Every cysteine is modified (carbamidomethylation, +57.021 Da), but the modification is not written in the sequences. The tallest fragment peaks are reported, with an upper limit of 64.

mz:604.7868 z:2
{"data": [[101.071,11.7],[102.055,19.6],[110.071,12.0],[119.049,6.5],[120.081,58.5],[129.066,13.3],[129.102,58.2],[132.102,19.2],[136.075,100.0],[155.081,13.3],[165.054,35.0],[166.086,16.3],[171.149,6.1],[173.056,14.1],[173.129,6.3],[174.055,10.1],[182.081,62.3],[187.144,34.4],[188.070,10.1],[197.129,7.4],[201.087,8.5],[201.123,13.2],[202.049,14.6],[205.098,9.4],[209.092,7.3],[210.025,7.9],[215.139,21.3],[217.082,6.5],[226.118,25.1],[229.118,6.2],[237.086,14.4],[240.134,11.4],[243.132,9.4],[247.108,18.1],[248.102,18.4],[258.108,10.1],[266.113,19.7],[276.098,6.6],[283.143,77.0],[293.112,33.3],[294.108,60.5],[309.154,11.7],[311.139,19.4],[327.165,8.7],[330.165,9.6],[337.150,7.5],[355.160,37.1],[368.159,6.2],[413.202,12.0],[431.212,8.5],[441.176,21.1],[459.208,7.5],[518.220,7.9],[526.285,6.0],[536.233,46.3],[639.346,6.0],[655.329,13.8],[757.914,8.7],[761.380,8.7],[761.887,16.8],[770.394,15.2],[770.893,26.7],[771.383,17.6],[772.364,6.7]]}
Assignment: TLTDLEPGAEY
Posterior probability: 98%
Modifications: none; Chemical formula: C53H81N11O21; Theoretical neutral mass: 1207.5608 Da; Mass error: -1.5 ppm; Cleavages seen: 5 of 10; From protein: Tenascin-R (TNR, Q92752); Species: Homo sapiens; Neutral mass: 1207.559 Da
Annotation: {"immonium E": 102.055, "immonium Y": 136.075, "y1+": 182.081, "a2+": 187.144, "b2-H2O+": 197.129, "b2+": 215.139, "int PGA": 226.118, "int GAE": 258.108, "y2-H2O+": 293.112, "int LTD": 330.165, "int EPGA": 355.160, "b4-H2O+": 413.202, "b4+": 431.212, "int TDLE": 459.208, "y5-H2O+": 518.220, "b5-H2O+": 526.285, "y5+": 536.233, "b6-H2O+": 655.329, "b7+": 770.394}

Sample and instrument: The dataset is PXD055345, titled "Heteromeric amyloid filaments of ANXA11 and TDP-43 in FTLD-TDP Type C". Species sampled: Homo sapiens. The digest was prepared with chymotrypsin. MS2 spectra: HCD, acquired on Q Exactive Plus.